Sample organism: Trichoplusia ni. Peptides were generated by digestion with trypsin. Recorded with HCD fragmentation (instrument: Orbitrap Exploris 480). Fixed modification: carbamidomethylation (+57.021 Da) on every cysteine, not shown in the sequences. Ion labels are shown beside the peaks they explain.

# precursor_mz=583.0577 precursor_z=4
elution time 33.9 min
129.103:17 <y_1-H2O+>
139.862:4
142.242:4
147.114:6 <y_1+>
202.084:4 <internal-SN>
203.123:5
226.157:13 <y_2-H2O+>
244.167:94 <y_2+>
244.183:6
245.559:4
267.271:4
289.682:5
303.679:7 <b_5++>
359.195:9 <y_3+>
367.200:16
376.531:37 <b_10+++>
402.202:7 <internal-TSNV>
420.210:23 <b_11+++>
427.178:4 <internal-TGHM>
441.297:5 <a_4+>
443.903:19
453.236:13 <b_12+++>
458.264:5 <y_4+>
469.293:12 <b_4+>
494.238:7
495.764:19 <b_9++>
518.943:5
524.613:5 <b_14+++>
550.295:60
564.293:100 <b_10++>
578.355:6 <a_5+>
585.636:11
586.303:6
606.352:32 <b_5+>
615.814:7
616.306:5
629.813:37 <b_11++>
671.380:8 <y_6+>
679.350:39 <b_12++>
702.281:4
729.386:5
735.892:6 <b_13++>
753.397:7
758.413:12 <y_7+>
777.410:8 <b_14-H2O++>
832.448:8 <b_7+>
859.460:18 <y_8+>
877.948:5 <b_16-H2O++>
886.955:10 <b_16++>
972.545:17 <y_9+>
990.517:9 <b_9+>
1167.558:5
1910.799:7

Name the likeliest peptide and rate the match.
RAQLHPETGHMVITSNVVDPK - 0.99

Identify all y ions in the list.
y1, y2, y3, y4, y6, y7, y8 and y9.

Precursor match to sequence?
The computed m/z is 583.0575; the error is therefore +0.4 ppm.

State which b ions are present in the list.
b4, b5, b7, b9, b10, b11, b12, b13, b14 and b16.

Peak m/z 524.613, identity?
Identity of m/z 524.613: b_14+++ - the first 14 residues (RAQLHPETGHMVIT), charge 3+.